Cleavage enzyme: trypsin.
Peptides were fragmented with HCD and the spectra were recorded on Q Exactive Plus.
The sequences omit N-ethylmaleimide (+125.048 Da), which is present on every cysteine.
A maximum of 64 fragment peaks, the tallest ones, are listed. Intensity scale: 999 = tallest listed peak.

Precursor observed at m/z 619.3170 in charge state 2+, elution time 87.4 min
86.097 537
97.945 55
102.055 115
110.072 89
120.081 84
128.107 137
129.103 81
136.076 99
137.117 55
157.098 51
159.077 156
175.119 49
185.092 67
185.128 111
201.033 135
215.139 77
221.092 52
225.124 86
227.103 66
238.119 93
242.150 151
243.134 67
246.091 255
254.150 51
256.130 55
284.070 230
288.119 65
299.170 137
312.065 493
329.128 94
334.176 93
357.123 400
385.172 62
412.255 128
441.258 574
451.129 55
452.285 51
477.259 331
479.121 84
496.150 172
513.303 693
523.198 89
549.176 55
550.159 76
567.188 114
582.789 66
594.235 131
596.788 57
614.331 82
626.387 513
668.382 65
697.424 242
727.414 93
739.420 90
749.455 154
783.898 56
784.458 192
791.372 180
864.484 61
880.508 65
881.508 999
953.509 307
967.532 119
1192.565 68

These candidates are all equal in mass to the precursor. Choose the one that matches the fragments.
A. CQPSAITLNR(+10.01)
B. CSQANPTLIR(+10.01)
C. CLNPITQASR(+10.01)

Option A: CQPSAITLNR(+10.01). A count of matched b and y ions gives 10 for A, 1 for B and 1 for C.

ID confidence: high, 99%
Peak assignments:
86.097	L/I immonium
157.098	PS-CO internal
159.077	SA internal
185.092	PS internal
185.128	y1
215.139	IT internal
238.119	PSA-H2O internal
256.130	PSA internal
299.170	y2
329.128	a2
357.123	b2
412.255	y3
441.258	y8++
513.303	y4
523.198	b4-H2O
594.235	b5-H2O
626.387	y5
697.424	y6
784.458	y7
864.484	y8-NH3
881.508	y8